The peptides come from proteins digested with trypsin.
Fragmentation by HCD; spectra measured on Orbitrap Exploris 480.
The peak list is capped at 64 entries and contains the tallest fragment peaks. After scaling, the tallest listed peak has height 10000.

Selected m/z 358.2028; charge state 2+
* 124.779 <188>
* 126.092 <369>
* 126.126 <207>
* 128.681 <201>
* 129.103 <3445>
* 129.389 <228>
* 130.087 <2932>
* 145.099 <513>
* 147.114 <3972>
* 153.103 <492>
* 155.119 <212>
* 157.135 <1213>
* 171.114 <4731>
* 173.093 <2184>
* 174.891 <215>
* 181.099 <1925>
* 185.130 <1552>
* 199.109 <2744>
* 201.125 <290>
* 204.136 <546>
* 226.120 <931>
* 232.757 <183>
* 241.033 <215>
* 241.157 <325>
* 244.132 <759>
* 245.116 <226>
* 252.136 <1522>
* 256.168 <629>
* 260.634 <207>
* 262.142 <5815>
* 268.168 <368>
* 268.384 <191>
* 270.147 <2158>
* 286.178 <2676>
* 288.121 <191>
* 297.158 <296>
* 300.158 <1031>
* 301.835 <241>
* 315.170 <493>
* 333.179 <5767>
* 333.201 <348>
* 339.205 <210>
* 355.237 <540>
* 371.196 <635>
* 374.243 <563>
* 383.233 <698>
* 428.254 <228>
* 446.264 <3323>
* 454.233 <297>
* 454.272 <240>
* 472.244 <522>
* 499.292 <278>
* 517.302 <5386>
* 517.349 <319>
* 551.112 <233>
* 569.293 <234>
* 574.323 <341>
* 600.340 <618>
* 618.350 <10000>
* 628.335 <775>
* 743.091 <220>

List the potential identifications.
PTALADK
Estimated probability: 0.99
Competing matches: none found

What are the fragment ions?
147.114 y1 +K; 262.142 y2 +D; 333.179 y3 +A; 446.264 y4 +L; 517.302 y5 +A; 618.350 y6 +T; 199.109 b2 +PT; 270.147 b3 +A; 383.233 b4 +L; 454.272 b5 +A; 569.293 b6 +D; 129.103 y1-H2O; 130.087 y1-NH3; 244.132 y2-H2O; 245.116 y2-NH3; 315.170 y3-H2O; 428.254 y4-H2O; 499.292 y5-H2O; 600.340 y6-H2O; 181.099 b2-H2O; 252.136 b3-H2O; 171.114 a2; 355.237 a4; 145.099 internal TA-CO; 157.135 internal AL-CO; 173.093 internal TA; 185.130 internal AL; 256.168 internal ALA; 268.168 internal TAL-H2O; 286.178 internal TAL; 300.158 internal LAD; 371.196 internal ALAD